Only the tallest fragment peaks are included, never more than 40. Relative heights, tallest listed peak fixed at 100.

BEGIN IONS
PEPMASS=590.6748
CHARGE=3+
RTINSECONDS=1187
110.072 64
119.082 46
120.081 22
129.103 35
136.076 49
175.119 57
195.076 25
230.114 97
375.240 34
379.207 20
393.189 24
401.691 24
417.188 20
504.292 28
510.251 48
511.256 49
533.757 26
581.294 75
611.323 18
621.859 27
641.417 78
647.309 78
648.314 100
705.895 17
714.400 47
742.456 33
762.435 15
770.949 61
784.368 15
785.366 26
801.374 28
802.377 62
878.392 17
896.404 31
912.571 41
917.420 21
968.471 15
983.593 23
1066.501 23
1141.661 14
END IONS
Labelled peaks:
ion	m/z
y1	175.119
b2	230.114
b5-NH3	511.256
b6-H2O	611.323
y12++	621.859
y5	641.417
y14-NH3++	705.895
y14++	714.400
y6	742.456
y15-NH3++	762.435
y15++	770.949
y8	912.571
y9	983.593
y11	1141.661
Peptide candidates:
1) TQLGQTGTAGLTPLQKR, 90%
Molecular formula: C75H132N24O25
Precursor error: +13.0 ppm
Cleavages seen: 9 of 16
From protein: Winged helix-turn-helix DNA-binding (SAMN02745219_00473, A0A1M6BPY5)
Measured neutral mass: 1769.003 Da
Stretches of unproven order: T1-Q2, G4-Q5, G7-T8, G10-L11, P13-K16

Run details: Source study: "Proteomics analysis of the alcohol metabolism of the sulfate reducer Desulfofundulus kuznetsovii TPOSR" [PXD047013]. The sample material stems from Desulfofundulus sp. TPOSR. Sample details: strain: TPOSR (DSM 110707); genome: GCF_011393055.1; material: cells; treatment: lactate (20 mM) as electron donor; time: mid-exponential phase. The proteins were cleaved with trypsin. The measurements used Orbitrap Exploris 480 as the mass spectrometer and HCD for fragmentation.